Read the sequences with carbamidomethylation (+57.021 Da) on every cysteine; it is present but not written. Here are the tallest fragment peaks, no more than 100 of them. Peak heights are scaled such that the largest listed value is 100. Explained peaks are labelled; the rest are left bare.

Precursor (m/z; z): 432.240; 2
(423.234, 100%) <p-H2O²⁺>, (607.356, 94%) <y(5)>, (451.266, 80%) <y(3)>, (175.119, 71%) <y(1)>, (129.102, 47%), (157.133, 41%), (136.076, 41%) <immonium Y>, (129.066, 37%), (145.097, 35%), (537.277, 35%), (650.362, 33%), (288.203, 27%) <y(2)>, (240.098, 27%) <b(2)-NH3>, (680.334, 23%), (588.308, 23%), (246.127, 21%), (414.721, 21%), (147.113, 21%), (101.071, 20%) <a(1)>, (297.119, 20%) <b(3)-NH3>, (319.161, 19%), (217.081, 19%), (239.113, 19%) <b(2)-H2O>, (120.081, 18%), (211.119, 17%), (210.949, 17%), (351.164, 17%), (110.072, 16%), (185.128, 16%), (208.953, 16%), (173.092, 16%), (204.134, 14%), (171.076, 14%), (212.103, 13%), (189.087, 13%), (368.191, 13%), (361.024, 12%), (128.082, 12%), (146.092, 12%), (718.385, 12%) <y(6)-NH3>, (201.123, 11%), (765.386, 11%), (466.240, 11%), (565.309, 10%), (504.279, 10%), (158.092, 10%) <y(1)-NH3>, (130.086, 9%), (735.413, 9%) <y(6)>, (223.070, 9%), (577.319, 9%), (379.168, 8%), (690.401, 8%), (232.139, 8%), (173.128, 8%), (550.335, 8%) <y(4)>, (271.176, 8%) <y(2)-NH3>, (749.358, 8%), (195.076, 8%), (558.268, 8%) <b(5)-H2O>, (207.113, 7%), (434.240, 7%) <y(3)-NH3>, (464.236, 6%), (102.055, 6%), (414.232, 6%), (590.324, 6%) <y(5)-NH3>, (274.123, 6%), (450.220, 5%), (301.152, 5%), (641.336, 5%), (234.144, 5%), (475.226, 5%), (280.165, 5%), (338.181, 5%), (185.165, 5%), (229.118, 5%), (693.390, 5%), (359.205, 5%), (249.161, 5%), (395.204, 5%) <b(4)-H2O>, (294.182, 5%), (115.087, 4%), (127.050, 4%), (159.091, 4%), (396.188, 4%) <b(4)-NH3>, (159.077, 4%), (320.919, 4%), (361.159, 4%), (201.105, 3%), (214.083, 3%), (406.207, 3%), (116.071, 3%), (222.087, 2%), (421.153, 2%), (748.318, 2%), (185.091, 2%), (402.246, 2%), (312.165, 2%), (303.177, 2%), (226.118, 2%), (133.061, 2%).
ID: QQGVYLR - confident
Chemical formula: C38H62N12O11
Calculated monoisotopic mass: 862.4661 Da
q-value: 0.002
Observed mass: 862.465 Da
Residues whose order the peaks leave open: none

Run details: The digest was prepared with trypsin. Spectra were acquired by HCD fragmentation; the instrument was Q Exactive HF.